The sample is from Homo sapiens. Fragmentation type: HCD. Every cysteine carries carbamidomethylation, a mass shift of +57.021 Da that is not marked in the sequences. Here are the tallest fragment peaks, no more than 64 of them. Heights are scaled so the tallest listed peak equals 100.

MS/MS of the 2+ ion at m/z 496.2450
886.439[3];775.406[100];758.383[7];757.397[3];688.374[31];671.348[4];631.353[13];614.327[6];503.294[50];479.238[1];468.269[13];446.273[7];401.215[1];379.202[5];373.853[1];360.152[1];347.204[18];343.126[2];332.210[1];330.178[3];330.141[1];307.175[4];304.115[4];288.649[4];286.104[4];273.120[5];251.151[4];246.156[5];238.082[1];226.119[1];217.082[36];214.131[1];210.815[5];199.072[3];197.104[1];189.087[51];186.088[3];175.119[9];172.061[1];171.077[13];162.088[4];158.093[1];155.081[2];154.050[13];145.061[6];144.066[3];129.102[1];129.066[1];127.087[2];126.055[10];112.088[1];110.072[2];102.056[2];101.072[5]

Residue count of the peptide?
10 amino acid residues.

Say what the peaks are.
m/z 175.119: y1 +R
m/z 246.156: y2 +A
m/z 347.204: y3 +T
m/z 446.273: y4 +V
m/z 503.294: y5 +G
m/z 631.353: y6 +Q
m/z 688.374: y7 +G
m/z 775.406: y8 +S
m/z 217.082: b2 +SE
m/z 304.115: b3 +S
m/z 158.093: y1-NH3
m/z 330.178: y3-NH3
m/z 614.327: y6-NH3
m/z 307.175: y6-H2O 2+
m/z 671.348: y7-NH3
m/z 757.397: y8-H2O
m/z 758.383: y8-NH3
m/z 379.202: y8-H2O 2+
m/z 886.439: y9-H2O
m/z 199.072: b2-H2O
m/z 286.104: b3-H2O
m/z 343.126: b4-H2O
m/z 189.087: a2
m/z 145.061: SG internal
m/z 186.088: GQ internal
m/z 273.120: SGQ internal
m/z 330.141: SGQG internal
m/z 101.072: immonium Q
m/z 102.056: immonium E
m/z 112.088: immonium R-NH3

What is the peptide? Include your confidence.
SESGQGVTAR (0.99)

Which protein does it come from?
Immunoglobulin heavy constant alpha 1 (IGHA1, P01876), residues 42 to 51.

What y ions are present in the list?
y1, y2, y3, y4, y5, y6, y7 and y8.

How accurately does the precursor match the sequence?
The calculated m/z equals 496.2438; accordingly, the error equals +2.4 ppm.

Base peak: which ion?
The peak at m/z 775.406 is y8: the last 8 residues (SGQGVTAR), charge 1+.